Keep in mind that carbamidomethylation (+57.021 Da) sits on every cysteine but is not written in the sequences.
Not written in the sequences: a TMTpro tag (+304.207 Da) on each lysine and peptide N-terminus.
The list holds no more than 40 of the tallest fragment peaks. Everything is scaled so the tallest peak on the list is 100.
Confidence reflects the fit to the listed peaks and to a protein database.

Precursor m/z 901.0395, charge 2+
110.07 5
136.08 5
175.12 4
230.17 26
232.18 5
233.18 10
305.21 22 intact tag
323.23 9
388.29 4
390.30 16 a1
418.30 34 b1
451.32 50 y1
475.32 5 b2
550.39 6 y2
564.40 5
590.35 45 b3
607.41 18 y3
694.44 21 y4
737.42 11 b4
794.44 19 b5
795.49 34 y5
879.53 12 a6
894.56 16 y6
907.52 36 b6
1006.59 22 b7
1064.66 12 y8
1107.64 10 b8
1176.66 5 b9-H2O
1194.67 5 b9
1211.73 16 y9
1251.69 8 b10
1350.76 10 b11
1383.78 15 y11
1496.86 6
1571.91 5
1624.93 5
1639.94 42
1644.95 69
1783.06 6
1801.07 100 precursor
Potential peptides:
* IGDFGLVTSGVK (99%)
Modifications: only the fixed ones; Molecular formula: C70[13C]14H139N15[15N]4O23; Monoisotopic mass: 1800.0642 Da; Intensity explained: 73%; Backbone bonds with an ion: 11 of 11; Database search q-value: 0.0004; Source protein: non-specific serine/threonine protein kinase (EIF2AK2, A0A9F5J0R9); Location: 448-459; Neutral mass: 1800.064 Da; Order taken from the database: none

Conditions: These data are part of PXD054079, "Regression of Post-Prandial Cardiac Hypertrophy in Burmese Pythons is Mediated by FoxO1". Source organism: Python bivittatus. Sample conditions: material: heart ventricle tissue; mixed: pooled feeding timepoints (TMT multiplex). Digestion enzyme: trypsin. Acquisition was done on Q Exactive HF-X. The software merged each recognised isotope cluster into one peak at charge 1.